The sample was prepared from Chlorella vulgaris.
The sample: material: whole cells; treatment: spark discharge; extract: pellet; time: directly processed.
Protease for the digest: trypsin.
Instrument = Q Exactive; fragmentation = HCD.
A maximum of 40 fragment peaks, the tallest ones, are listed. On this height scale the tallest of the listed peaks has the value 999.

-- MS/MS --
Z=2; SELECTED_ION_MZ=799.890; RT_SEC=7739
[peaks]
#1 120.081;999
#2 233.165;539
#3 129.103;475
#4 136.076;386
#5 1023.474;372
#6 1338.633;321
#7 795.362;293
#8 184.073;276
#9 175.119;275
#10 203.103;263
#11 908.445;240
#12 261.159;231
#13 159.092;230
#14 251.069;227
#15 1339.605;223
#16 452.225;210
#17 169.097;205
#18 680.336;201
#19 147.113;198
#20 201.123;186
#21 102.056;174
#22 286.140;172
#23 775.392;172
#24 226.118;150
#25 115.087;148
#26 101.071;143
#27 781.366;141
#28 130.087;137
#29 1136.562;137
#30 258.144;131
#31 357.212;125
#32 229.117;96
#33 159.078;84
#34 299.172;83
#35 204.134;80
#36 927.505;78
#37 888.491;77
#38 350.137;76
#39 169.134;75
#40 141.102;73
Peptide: LFSDLDIDLDNYR (0.99)
Modified residues: none
Elemental formula: C71H107N17O25
Share of listed intensity explained: 49%
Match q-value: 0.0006
Measured neutral mass: 1597.765 Da
Stretches of unproven order: L1-F2, S3-D4, L9-D10, N11-Y12
Ion assignments: 175.12 [y1], 452.23 [y3], 680.34 [y5], 795.36 [y6], 908.45 [y7], 1023.47 [y8], 1136.56 [y9], 261.16 [b2], 233.17 [a2], 201.12 [internal-DL-CO], 229.12 [internal-DL], 350.14 [internal-FSD], 120.08 [Imm-F], 136.08 [Imm-Y]